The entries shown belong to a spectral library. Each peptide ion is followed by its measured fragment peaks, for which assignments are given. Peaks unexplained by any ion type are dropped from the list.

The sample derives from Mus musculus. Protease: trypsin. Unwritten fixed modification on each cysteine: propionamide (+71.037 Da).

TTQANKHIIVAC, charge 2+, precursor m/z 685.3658
#1 101.071=24 [Q immonium]
#2 175.107=16 [a2+]
#3 193.064=100 [y1+]
#4 203.102=19 [b2+]
#5 264.101=97 [y2+]
#6 363.170=16 [y3+]
#7 391.203=18 [b7++]
#8 447.741=33 [b8++]
#9 504.285=31 [b9++]
#10 763.373=32 [b7-H2O+]
#11 894.481=21 [b8+]
#12 1007.558=15 [b9+]
#13 1106.611=15 [b10+]
Probability correct: 0.99

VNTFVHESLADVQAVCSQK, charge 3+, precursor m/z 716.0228
#1 186.124=6 [a2+]
#2 187.107=14 [DV-CO internal]
#3 197.092=13 [b2-NH3+]
#4 200.103=6 [QA internal]
#5 214.118=34 [b2+]
#6 215.103=10 [DV internal]
#7 216.098=11 [NT internal]
#8 228.134=14 [VQ internal]
#9 257.161=7 [y2-H2O+]
#10 258.145=7 [y2-NH3+]
#11 262.086=6 [CS internal]
#12 267.108=7 [HE internal]
#13 274.122=7 [VC internal]
#14 275.171=8 [y2+]
#15 297.156=5 [b3-H2O+]
#16 299.171=9 [VQA internal]
#17 315.166=11 [b3+]
#18 345.161=5 [AVC internal]
#19 362.202=33 [y3+]
#20 390.143=8 [CSQ internal]
#21 408.703=18 [y7-H2O++]
#22 462.233=5 [b4+]
#23 519.219=6 [y4-NH3+]
#24 536.249=73 [y4+]
#25 598.288=20 [b11-H2O++]
#26 607.290=18 [b11++]
#27 635.318=56 [y5+]
#28 698.351=10 [b6+]
#29 706.353=100 [y6+]
#30 816.399=8 [y7-H2O+]
#31 817.387=45 [y7-NH3+]
#32 827.401=10 [b7+]
#33 834.410=54 [y7+]
#34 896.416=6 [b8-H2O+]
#35 914.430=11 [b8+]
#36 933.470=7 [y8+]
#37 1000.471=15 [b18++]
#38 1009.497=10 [b9-H2O+]
#39 1027.512=12 [b9+]
#40 1048.506=15 [y9+]
#41 1098.537=13 [b10+]
#42 1213.583=56 [b11+]
Probability correct: 0.99

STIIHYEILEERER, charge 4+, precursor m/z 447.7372
#1 136.075=31 [Y immonium]
#2 161.091=44 [a2+]
#3 175.119=29 [y1+]
#4 187.144=28 [TI-CO internal]
#5 189.086=29 [b2+]
#6 197.128=17 [TI-H2O internal]
#7 199.180=35 [II-CO internal]
#8 215.140=12 [TI internal]
#9 223.154=11 [IH-CO internal]
#10 227.175=9 [II internal]
#11 230.635=13 [y3++]
#12 251.150=28 [IH internal]
#13 265.119=10 [YE-CO internal]
#14 273.134=11 [HY-CO internal]
#15 293.113=9 [YE internal]
#16 295.155=41 [y4++]
#17 301.128=15 [HY internal]
#18 364.236=12 [IIH internal]
#19 416.217=10 [y6++]
#20 458.565=73 [y10+++]
#21 460.260=9 [y3+]
#22 472.760=17 [y7++]
#23 496.262=13 [y11+++]
#24 537.281=24 [y8++]
#25 543.251=8 [IHYE internal]
#26 618.812=100 [y9++]
#27 687.341=73 [y10++]
#28 701.318=10 [y5-NH3+]
#29 743.884=18 [y11++]
#30 814.392=8 [y6-NH3+]
Probability correct: 0.99

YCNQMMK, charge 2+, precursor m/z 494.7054
#1 104.053=5 [M immonium]
#2 129.102=10 [y1-H2O+]
#3 130.086=8 [y1-NH3+]
#4 136.076=100 [Y immonium]
#5 147.113=16 [y1+]
#6 243.109=7 [NQ internal]
#7 260.142=1 [y2-H2O+]
#8 278.153=10 [y2+]
#9 289.095=3 [CN internal]
#10 310.121=19 [a2+]
#11 338.116=8 [b2+]
#12 374.150=7 [NQM internal]
#13 409.193=8 [y3+]
#14 413.175=2 [y6++]
#15 417.154=6 [CNQ internal]
#16 452.163=1 [b3+]
#17 486.189=1 [parent-NH3++]
#18 519.243=1 [y4-H2O+]
#19 520.228=3 [y4-NH3+]
#20 537.251=4 [y4+]
#21 548.192=4 [CNQM internal]
#22 580.218=4 [b4+]
#23 634.271=4 [y5-NH3+]
#24 651.294=25 [y5+]
#25 711.259=1 [b5+]
#26 808.308=3 [y6-NH3+]
#27 825.340=30 [y6+]
Probability correct: 0.99